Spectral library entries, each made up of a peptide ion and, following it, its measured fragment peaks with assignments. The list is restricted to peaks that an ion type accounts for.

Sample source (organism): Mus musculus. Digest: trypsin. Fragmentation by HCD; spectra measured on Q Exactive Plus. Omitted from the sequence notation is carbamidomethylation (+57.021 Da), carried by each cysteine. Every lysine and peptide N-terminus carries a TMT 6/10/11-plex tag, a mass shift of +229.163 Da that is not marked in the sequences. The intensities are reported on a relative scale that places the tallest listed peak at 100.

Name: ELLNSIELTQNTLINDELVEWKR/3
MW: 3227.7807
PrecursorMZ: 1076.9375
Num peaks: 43
101.071 14 imm(Q)
159.091 23 imm(W)
175.118 62 y1
197.128 12 int. LT-H2O
215.138 27 int. LT
216.097 22 int. NT
225.123 12 int. IE-H2O
230.113 26 int. TQ
230.169 100 tag ion
243.108 18 int. QN
243.133 16 int. IE
326.145 16 int. TQN-H2O
331.217 27 a1
344.156 14 int. TQN
359.212 88 b1
359.731 31 y3++
444.301 16 a2
472.295 83 b2
530.327 22 y6++
532.375 12 y2
585.379 55 b3
594.848 67 y7++
699.421 56 b4
709.383 14 y9++
718.453 27 y3
768.443 32 b5-H2O
786.452 75 b5
830.472 13 y4-NH3
847.496 26 y4
871.543 12 a6
881.528 17 b6-H2O
899.537 49 b6
946.565 15 y5
1028.579 93 b7
1059.650 12 y6
1071.260 34 parent-NH3+++
1141.664 37 b8
1188.692 22 y7
1242.715 22 b9
1303.715 15 y8
1400.738 11 y9-NH3
1417.759 41 y9
1530.842 28 y10
Match confidence: high, 90%

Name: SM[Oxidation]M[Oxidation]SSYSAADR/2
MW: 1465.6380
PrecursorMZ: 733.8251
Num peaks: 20
112.087 5 imm(R-NH3)
136.075 13 imm(Y)
158.092 6 y1-NH3
175.119 91 y1
230.170 40 tag ion
273.119 9 y2-NH3
289.206 22 a1
317.201 14 b1
344.156 6 y3-NH3
400.238 3 b2-CH4SO
432.219 6 y4
519.251 4 y5
547.275 3 b3-CH4SO
682.313 4 y6
701.825 100 parent-CH4SO++
721.336 4 b5-CH4SO
769.348 10 y7
856.377 6 y8
939.411 5 y9-CH4SO
1228.525 5 b10-CH4SO
Match confidence: very high, 99%

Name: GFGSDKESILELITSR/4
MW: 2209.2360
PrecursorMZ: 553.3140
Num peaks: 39
102.055 14 imm(E)
120.080 7 imm(F)
158.092 15 y1-NH3
161.091 4 int. TS-CO
175.118 34 y1
189.086 7 int. TS
197.128 7 int. IT-H2O
199.179 16 int. IL-CO
215.138 26 int. IT
227.174 8 int. IL
230.169 55 tag ion
243.133 32 int. LE
245.123 14 y2-NH3
262.149 17 y2
287.190 7 b1
345.186 5 y3-H2O
346.170 14 y3-NH3
356.216 8 int. ILE
363.197 64 y3
434.258 12 b2
458.271 5 y4-H2O
476.280 63 y4
491.279 14 b3
516.795 12 b6-H2O++
525.800 42 b6++
560.299 7 b4-H2O
578.312 7 b4
589.364 55 y5
590.320 67 b7++
624.831 84 b8-H2O++
633.837 100 b8++
681.372 14 b9-H2O++
690.378 62 b9++
693.336 23 b5
700.394 12 y6-H2O
718.405 51 y6
746.920 28 b10++
811.440 32 b11++
831.489 23 y7
Match confidence: very high, 99%

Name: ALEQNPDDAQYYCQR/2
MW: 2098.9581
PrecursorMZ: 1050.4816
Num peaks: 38
101.071 8 imm(Q)
112.087 7 imm(R-NH3)
133.042 8 imm(C(cam))
136.075 21 imm(Y)
158.092 7 y1-NH3
175.118 42 y1
200.102 7 int. AQ
213.086 7 int. PD
230.169 92 tag ion
273.211 44 a1
286.150 11 y2-NH3
289.095 7 int. CQ
301.206 100 b1
303.176 9 y2
328.112 15 int. PDD
386.295 19 a2
399.149 5 int. PDDA
414.289 49 b2
446.179 14 y3-NH3
463.205 6 y3
515.336 15 a3
527.205 9 int. PDDAQ
543.331 59 b3
626.268 7 y4
643.396 9 a4
671.389 40 b4
757.437 10 a5
785.431 44 b5
789.328 8 y5
988.425 56 y7
997.510 12 b7
1041.973 7 parent-NH3++
1103.452 20 y8
1112.535 17 b8
1113.539 21 b8 isotope
1315.531 21 y10
1316.535 33 y10 isotope
1429.561 5 y11
Match confidence: very high, 99%